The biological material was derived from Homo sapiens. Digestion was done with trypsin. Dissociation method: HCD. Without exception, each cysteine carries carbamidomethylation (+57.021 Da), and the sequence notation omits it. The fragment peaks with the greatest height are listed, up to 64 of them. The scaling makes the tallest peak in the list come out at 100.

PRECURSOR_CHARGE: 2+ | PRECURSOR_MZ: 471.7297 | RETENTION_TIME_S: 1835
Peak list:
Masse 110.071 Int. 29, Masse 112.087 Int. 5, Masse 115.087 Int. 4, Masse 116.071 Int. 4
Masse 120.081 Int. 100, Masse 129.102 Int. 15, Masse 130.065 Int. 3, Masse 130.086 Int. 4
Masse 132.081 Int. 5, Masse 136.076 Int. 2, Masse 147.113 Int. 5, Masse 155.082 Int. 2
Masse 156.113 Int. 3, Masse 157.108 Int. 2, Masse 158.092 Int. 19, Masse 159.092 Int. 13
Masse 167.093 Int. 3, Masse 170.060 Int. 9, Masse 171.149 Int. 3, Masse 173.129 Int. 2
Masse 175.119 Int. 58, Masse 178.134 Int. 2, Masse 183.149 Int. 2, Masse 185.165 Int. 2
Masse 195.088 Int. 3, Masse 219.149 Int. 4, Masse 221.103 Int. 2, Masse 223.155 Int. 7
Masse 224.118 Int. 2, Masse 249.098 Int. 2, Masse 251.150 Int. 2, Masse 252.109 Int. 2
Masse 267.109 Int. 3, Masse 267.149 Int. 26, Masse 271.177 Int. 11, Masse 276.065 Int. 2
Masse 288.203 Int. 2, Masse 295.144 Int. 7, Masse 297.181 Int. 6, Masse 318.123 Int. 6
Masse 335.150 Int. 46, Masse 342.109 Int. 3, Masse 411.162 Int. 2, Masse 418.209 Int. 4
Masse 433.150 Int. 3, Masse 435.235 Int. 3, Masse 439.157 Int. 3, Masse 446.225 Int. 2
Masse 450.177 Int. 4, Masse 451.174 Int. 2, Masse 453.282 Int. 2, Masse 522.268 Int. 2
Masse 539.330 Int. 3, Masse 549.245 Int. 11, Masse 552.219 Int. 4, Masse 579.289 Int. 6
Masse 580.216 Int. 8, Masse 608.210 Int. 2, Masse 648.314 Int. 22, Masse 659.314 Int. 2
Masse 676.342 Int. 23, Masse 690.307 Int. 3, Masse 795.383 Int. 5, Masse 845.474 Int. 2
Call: FFVVDCR
How sure: confident, 99%
Matched intensity: 57%
Bond coverage: 6 of 6
From protein: TBC1 domain family member 23 (TBC1D23, Q9NUY8)
Location: 338-344
Observed mass: 941.445 Da
Peak annotations: 120.081 immonium F | 175.119 y1 | 335.150 y2 | 267.149 a2 | 648.314 y5 | 158.092 y1-NH3 | 549.245 y4 | 295.144 b2 | 318.123 y2-NH3 | 795.383 y6 | 112.087 immonium R-NH3 | 450.177 y3 | 433.150 y3-NH3 | 276.065 int DC | 157.108 y1-H2O